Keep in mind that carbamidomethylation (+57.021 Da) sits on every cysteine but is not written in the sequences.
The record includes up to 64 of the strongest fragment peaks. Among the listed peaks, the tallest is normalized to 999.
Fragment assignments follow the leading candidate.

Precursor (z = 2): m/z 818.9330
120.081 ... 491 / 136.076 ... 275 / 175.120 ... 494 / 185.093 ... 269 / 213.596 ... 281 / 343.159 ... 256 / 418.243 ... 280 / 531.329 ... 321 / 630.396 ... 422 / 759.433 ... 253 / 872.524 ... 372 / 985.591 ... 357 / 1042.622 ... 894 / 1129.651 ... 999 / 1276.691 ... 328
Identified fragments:
ion	m/z
y1 +R	175.120
y4 +ATA	418.243
y5 +L	531.329
y6 +V	630.396
y7 +E	759.433
y8 +L	872.524
y9 +L	985.591
y10 +G	1042.622
y11 +S	1129.651
y12 +M(ox)	1276.691
b4-H2O	343.159
Ranking:
1. SATTM(ox)SGLLEVLATAR | 99%
Mods: oxidation on M5
Elemental formula: C68H121N19O25S
Theoretical neutral mass: 1635.8502 Da
Explained intensity: 79%
Cleavages seen: 10 of 15
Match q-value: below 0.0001
Protein: IclR family transcriptional regulator (F6W70_15040, A0AAD3X234)
Location: 175-190
Measured neutral mass: 1635.851 Da

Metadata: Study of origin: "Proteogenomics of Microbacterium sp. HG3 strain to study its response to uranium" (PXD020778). The biological source of the sample is Microbacterium sp. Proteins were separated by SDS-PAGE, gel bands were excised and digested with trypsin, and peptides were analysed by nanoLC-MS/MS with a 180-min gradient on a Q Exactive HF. The sample: strain: HG3. Peptides were generated by digestion with trypsin. Data acquired on Q Exactive HF.